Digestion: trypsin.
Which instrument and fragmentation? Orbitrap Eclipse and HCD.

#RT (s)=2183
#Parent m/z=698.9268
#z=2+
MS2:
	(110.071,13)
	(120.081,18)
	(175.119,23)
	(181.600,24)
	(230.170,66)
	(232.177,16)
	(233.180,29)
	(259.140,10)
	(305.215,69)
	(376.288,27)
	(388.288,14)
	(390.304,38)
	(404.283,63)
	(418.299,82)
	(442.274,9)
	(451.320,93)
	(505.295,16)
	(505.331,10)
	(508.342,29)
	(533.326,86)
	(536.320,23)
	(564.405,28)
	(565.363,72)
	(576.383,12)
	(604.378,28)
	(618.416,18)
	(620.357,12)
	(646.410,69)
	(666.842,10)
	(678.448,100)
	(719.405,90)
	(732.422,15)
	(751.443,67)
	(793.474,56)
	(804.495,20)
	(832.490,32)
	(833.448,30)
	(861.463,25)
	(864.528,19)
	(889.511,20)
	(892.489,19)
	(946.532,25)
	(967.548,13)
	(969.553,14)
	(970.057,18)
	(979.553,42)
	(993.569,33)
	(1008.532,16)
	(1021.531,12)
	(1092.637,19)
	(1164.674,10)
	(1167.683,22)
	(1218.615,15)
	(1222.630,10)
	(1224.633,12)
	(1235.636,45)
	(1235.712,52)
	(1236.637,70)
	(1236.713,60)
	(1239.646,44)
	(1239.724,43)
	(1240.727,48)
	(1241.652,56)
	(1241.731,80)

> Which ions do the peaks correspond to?
451.320 y1 +K[TMTpro]
508.342 y2 +G
565.363 y3 +G
751.443 y4 +W
864.528 y5 +L
993.569 y6 +E
404.283 b1 +[TMTpro]-V
533.326 b2 +E
646.410 b3 +L
832.490 b4 +W
889.511 b5 +G
946.532 b6 +G
376.288 a1
505.331 a2
618.416 a3
804.495 a4
305.215 whole tag

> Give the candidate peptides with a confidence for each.
[TMTpro]-VELWGGK[TMTpro]
Conf.: near certain, 99%
Also possible: none in contention

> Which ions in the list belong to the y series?
y1, y2, y3, y4, y5 and y6.

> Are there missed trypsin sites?
No site was missed.

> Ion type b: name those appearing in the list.
b1, b2, b3, b4, b5 and b6.